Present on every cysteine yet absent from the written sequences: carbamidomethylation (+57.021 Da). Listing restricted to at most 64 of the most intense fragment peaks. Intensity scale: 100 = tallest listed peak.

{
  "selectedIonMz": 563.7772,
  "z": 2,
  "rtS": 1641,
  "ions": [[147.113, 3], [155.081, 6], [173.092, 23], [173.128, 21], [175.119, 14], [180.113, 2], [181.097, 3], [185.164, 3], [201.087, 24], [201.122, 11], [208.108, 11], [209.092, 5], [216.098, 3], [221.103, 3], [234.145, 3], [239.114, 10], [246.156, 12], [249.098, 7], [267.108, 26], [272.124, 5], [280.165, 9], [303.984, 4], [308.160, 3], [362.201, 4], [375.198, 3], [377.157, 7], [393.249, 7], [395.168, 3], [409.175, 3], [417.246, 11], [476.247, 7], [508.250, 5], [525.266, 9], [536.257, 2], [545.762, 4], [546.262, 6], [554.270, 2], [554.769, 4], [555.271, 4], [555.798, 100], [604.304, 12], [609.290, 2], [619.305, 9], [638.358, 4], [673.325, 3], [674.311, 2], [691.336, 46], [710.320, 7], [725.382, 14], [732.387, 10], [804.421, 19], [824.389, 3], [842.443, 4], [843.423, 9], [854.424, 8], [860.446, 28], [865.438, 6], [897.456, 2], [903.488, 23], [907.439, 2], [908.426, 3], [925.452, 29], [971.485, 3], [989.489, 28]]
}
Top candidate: HEQISDLER
How sure: 99%
Runners-up: nothing close
Formula: C46H75N15O18
Calculated mass: 1125.5415 Da
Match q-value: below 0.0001
Neutral mass: 1125.540 Da
Order not shown by the fragments: S5-D6, L7-E8
Assignments: y1 175.119, a2 239.114, b2-H2O 249.098, b2 267.108, b3-H2O 377.157, b3 395.168, y3 417.246, b4 508.250, parent-H2O^2 554.769, parent-H2O^2 isotope 555.271, y5 619.305, y6 732.387, y7-H2O 842.443, y7-NH3 843.423, y7 860.446, y8-H2O 971.485, y8 989.489
Probable co-eluting peptide: AEAESLYQSK/2 at m/z 563.27, with y1 147.113, b2 201.087, y2 234.145, b3 272.124, y3 362.201, y4 525.266, y6 725.382, y7 854.424

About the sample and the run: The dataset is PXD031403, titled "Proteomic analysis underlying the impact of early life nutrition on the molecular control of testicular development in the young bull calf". organism=Bos taurus. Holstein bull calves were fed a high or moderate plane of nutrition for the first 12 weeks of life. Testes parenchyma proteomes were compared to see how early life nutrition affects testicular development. Recorded for this sample: material: testes parenchyma. The digestion used trypsin. MS instrument: Q Exactive | fragmentation: HCD.